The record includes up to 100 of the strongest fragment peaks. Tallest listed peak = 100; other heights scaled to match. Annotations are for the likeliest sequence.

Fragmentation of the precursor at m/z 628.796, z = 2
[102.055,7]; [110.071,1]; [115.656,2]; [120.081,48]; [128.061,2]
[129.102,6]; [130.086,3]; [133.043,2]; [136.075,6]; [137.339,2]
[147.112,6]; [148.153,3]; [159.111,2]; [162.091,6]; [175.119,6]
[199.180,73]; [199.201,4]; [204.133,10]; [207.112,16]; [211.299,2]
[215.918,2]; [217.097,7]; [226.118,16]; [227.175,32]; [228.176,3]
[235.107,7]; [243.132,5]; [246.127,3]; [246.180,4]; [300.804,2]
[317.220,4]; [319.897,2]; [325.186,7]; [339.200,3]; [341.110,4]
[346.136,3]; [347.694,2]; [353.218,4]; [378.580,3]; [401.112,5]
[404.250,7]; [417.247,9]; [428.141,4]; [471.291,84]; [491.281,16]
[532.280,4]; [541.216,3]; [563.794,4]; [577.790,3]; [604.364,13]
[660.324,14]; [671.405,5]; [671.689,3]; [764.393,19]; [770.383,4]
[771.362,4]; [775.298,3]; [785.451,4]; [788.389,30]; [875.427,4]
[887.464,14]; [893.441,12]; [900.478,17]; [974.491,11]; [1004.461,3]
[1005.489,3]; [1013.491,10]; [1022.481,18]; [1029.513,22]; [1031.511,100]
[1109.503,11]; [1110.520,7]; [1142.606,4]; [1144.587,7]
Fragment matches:
102.055 → imm E
120.081 → imm F
129.102 → y1-H2O
130.086 → y1-NH3
133.043 → imm C(cam)
147.112 → y1
204.133 → y2
207.112 → a2
217.097 → b2-H2O
235.107 → b2
317.220 → y3
346.136 → b3-H2O
404.250 → y4
491.281 → y5
604.364 → y6
764.393 → y7
875.427 → y8-H2O
893.441 → y8
1004.461 → y9-H2O
1022.481 → y9
1109.503 → y10
First choice: FSEEC[+57.0215]LSSLGK
Posterior probability: 0.99
Elemental formula: C53H85N13O20S | Bond coverage: 10 of 10 | Order not shown by the fragments: none

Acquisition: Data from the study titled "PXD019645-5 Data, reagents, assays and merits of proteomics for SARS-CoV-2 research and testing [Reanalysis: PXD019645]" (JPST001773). Deep-scale proteomes of cell line models used in SARS-CoV-2 research (Calu-3, Caco-2, ACE2-transfected A549, Vero E6) and proteome changes upon viral infection of Vero E6 cells, reanalysed here. Peptides were produced with trypsin as the protease. Spectra from Orbitrap Fusion Lumos.